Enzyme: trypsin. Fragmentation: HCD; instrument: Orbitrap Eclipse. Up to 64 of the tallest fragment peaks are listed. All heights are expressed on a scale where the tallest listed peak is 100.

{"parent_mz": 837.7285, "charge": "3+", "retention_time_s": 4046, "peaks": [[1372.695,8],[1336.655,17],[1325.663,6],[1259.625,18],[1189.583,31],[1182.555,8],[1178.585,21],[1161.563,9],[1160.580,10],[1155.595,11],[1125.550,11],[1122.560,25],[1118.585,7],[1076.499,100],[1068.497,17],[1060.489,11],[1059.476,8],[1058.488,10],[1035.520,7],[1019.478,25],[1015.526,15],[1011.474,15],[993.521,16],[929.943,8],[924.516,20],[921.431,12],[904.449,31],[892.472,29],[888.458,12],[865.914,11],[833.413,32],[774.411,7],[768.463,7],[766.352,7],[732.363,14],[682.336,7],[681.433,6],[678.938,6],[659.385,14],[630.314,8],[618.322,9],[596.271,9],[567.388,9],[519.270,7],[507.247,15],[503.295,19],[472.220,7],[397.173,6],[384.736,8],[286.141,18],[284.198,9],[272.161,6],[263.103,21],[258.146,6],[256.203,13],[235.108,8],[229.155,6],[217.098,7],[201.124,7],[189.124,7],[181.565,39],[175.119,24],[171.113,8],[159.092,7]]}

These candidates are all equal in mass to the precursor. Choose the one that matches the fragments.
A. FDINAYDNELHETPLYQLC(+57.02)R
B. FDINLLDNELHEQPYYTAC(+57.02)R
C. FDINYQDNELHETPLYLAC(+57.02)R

C
A count of matched b and y ions gives 5 for A, 7 for B and 15 for C.

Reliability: 0.99
What each peak is:
- y(1), 175.119
- a(2), 235.108
- b(2), 263.103
- b(4)-18, 472.220
- y(4), 519.270
- y(10)^2, 630.314
- y(5), 682.336
- y(14)^2, 865.914
- y(7), 892.472
- y(15)-17^2, 921.431
- y(15)^2, 929.943
- y(8), 993.521
- y(16)^2, 1011.474
- y(17)^2, 1068.497
- y(9), 1122.560
- y(19)^2, 1182.555
- y(10), 1259.625
- y(11), 1372.695